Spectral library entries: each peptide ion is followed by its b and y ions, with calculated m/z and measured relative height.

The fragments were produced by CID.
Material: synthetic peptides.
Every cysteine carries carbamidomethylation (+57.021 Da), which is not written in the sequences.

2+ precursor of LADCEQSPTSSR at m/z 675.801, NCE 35
262.151 | 7 = y2
300.155 | 7 = b3
317.661 | 3 = y6 2+
349.183 | 12 = y3
450.231 | 4 = y4
460.186 | 4 = b4
526.227 | 12 = y9 2+
547.283 | 100 = y5
583.741 | 42 = y10 2+
589.229 | 18 = b5
619.259 | 15 = y11 2+
634.315 | 97 = y6
717.287 | 31 = b6
762.374 | 48 = y7
804.319 | 33 = b7
891.417 | 30 = y8
901.372 | 1 = b8
1002.420 | 7 = b9
1051.447 | 16 = y9
1089.452 | 6 = b10
1166.474 | 18 = y10
1176.484 | 4 = b11

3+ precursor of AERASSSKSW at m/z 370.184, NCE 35
201.087 | 20 = b2
205.097 | 4 = y1
214.616 | 8 = b4 2+
254.132 | 4 = y4 2+
258.132 | 24 = b5 2+
292.129 | 12 = y2
297.648 | 28 = y5 2+
301.648 | 8 = b6 2+
341.164 | 4 = y6 2+
357.188 | 8 = b3
420.224 | 8 = y3
428.225 | 12 = b4
452.728 | 12 = b9 2+
454.733 | 100 = y8 2+
507.256 | 36 = y4
515.257 | 16 = b5
519.254 | 48 = y9 2+
594.288 | 32 = y5

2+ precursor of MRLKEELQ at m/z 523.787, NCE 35
147.076 | 1 = y1
260.160 | 21 = y2
288.149 | 16 = b2
323.674 | 8 = y5 2+
329.689 | 4 = b5 2+
380.216 | 1 = y6 2+
389.203 | 3 = y3
394.210 | 6 = b6 2+
401.233 | 10 = b3
450.752 | 66 = b7 2+
458.267 | 19 = y7 2+
529.328 | 19 = b4
646.341 | 4 = y5
658.370 | 20 = b5
759.425 | 12 = y6
787.413 | 36 = b6
900.497 | 100 = b7
915.526 | 2 = y7

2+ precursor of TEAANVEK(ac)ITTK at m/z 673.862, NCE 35
231.098 | 21 = b2
248.160 | 7 = y2
302.135 | 23 = b3
349.208 | 27 = y3
373.172 | 15 = b4
381.224 | 5 = y6 2+
430.758 | 7 = y7 2+
443.219 | 4 = b8 2+
462.292 | 20 = y4
487.215 | 23 = b5
487.779 | 11 = y8 2+
499.761 | 6 = b9 2+
523.298 | 6 = y9 2+
550.285 | 13 = b10 2+
558.817 | 16 = y10 2+
586.283 | 27 = b6
600.809 | 17 = b11 2+
623.338 | 6 = y11 2+
632.398 | 30 = y5
715.326 | 7 = b7
761.440 | 100 = y6
860.509 | 31 = y7
885.431 | 11 = b8
974.552 | 53 = y8
998.515 | 24 = b9
1045.589 | 21 = y9
1099.563 | 12 = b10
1116.626 | 39 = y10
1200.611 | 12 = b11

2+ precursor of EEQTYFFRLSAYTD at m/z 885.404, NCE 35
387.151 | 5 = b3
398.156 | 29 = y3
469.193 | 14 = y4
486.743 | 5 = y8 2+
488.199 | 12 = b4
556.225 | 17 = y5
560.277 | 5 = y9 2+
607.796 | 5 = b9 2+
641.809 | 17 = y10 2+
651.262 | 26 = b5
669.309 | 29 = y6
686.830 | 21 = b11 2+
692.333 | 10 = y11 2+
756.362 | 31 = y12 2+
768.362 | 83 = b12 2+
798.330 | 38 = b6
818.886 | 100 = b13 2+
820.883 | 43 = y13 2+
825.410 | 60 = y7
945.399 | 14 = b7
972.479 | 45 = y8
1101.500 | 33 = b8
1119.547 | 69 = y9
1214.584 | 45 = b9
1282.610 | 14 = y10
1301.616 | 60 = b10
1372.653 | 62 = b11
1383.658 | 12 = y11
1511.717 | 2 = y12
1535.717 | 26 = b12

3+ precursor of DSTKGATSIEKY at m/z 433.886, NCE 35
182.081 | 12 = y1
203.066 | 18 = b2
276.655 | 24 = y4 2+
310.176 | 6 = y2
320.171 | 35 = y5 2+
331.161 | 12 = b7 2+
370.695 | 12 = y6 2+
374.677 | 12 = b8 2+
439.219 | 35 = y3
498.772 | 6 = y9 2+
549.295 | 100 = y10 2+
552.303 | 47 = y4
560.267 | 29 = b6
592.812 | 6 = y11 2+
639.335 | 29 = y5
661.315 | 18 = b7
748.347 | 18 = b8

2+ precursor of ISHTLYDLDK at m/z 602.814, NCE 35
262.140 | 3 = y2
276.661 | 1 = b5 2+
338.182 | 6 = b3
375.224 | 13 = y3
439.230 | 6 = b4
472.248 | 2 = b8 2+
490.251 | 6 = y4
502.756 | 100 = y8 2+
546.272 | 46 = y9 2+
552.314 | 8 = b5
653.314 | 15 = y5
715.377 | 4 = b6
766.398 | 19 = y6
830.404 | 11 = b7
867.446 | 37 = y7
943.488 | 3 = b8
1004.505 | 7 = y8
1058.515 | 7 = b9
1091.537 | 2 = y9

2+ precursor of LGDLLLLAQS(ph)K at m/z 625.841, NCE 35
286.140 | 23 = b3
313.649 | 2 = y5 2+
314.111 | 9 = y2
399.224 | 27 = b4
426.733 | 4 = y7 2+
442.170 | 12 = y3
483.275 | 2 = y8 2+
512.308 | 63 = b5
513.207 | 100 = y4
540.789 | 9 = y9 2+
569.299 | 23 = y10 2+
738.476 | 56 = b7
739.375 | 90 = y6
809.513 | 22 = b8
852.459 | 35 = y7
937.572 | 10 = b9
965.543 | 7 = y8
1080.570 | 3 = y9
1104.570 | 2 = b10
1137.592 | 3 = y10

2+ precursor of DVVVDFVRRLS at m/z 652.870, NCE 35
215.103 | 6 = b2
314.171 | 11 = b3
375.235 | 5 = y3
389.240 | 84 = y6 2+
413.239 | 2 = b4
446.754 | 4 = y7 2+
496.288 | 4 = y8 2+
528.266 | 2 = b5
543.806 | 26 = b9 2+
545.822 | 8 = y9 2+
595.356 | 100 = y10 2+
600.348 | 11 = b10 2+
630.405 | 2 = y5
675.335 | 2 = b6
774.403 | 1 = b7
777.473 | 4 = y6
892.500 | 2 = y7
930.504 | 3 = b8

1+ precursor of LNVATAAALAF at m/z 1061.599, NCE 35
499.287 | 1 = b5
570.325 | 2 = b6
641.362 | 3 = b7
712.399 | 17 = b8
825.483 | 52 = b9
834.472 | 2 = y9
896.520 | 100 = b10
948.515 | 1 = y10